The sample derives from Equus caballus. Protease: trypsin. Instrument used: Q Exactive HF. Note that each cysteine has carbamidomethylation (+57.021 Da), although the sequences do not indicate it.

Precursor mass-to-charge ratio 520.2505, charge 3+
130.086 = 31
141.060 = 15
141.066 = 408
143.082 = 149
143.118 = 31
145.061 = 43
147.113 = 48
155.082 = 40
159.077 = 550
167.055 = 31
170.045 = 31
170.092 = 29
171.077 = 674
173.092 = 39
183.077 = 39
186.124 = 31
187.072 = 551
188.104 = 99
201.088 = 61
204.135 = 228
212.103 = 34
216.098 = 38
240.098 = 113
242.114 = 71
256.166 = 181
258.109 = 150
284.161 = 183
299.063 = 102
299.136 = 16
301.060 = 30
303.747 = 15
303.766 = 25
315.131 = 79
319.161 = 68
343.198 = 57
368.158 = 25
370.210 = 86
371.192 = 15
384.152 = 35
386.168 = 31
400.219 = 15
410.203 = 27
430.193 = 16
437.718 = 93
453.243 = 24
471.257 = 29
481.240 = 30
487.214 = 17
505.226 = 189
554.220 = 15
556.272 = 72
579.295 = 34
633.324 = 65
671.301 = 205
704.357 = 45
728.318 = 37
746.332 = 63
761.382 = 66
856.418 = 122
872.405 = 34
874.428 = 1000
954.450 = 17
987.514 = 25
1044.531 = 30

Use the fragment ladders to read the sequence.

The neutral mass is 1557.730 Da for the 3+ precursor at m/z 520.2505.

For the y series, read from the C-terminus and start from water plus a proton (19.018):
y1 147.113: +128.095 = K
y2 204.135: +57.022 = G
y3 319.161: +115.026 = D
y ion 505.226: +186.065 = a gap consistent with W, or A + D, or E + G
y ion 633.324: +128.098 = K
y ion 704.357: +71.033 = A
y ion 761.382: +57.025 = G
y ion 874.428: +113.046 = P(+15.99)
y ion 987.514: +113.086 = L/I
y ion 1044.531: +57.017 = G
Last y -> MH+ (whole peptide): 514.21 = a gap (residues unknown)

Series: b; read from: N-terminus; start: a proton (1.007):
b ion 187.072: +186.065 = a gap consistent with W, or A + D, or E + G
b ion 258.109: +71.037 = A
b ion 315.131: +57.022 = G

From b 315.131, y 1044.531 and the neutral mass: 200.08 = a gap consistent with A + E

These steps get as far as [186.065]AG[200.08]GLP(ox)GAK[186.065]DGK, leaving the gaps open. L = Leu or Ile.

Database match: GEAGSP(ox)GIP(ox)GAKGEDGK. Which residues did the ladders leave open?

186.065 Da is GE, whose residues add up to 186.064.
200.08 Da is SP(ox), whose residues add up to 200.080.
186.065 Da is GE, whose residues add up to 186.064.
The peptide's calculated mass is 1557.727 Da.

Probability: 0.90
Marked peaks: {"130.086": "y1-NH3", "143.082": "internal-P(ox)G-CO", "145.061": "internal-GS", "147.113": "y1", "159.077": "a2", "171.077": "internal-P(ox)G", "173.092": "internal-EA-CO", "183.077": "internal-EA-H2O", "186.124": "y2-H2O", "187.072": "b2", "201.088": "internal-EA", "204.135": "y2", "216.098": "internal-AGS", "240.098": "b3-H2O", "242.114": "internal-P(ox)GA", "258.109": "b3", "284.161": "internal-P(ox)GI", "315.131": "b4", "319.161": "y3", "370.210": "internal-P(ox)GAK", "371.192": "internal-SP(ox)GI", "384.152": "b5-H2O", "430.193": "y4-H2O", "437.718": "y9++", "487.214": "y5-H2O", "505.226": "y5", "554.220": "b7-H2O", "556.272": "b13++", "579.295": "y12++", "633.324": "y6", "704.357": "y7", "761.382": "y8", "856.418": "y9-H2O", "874.428": "y9", "987.514": "y10", "1044.531": "y11"}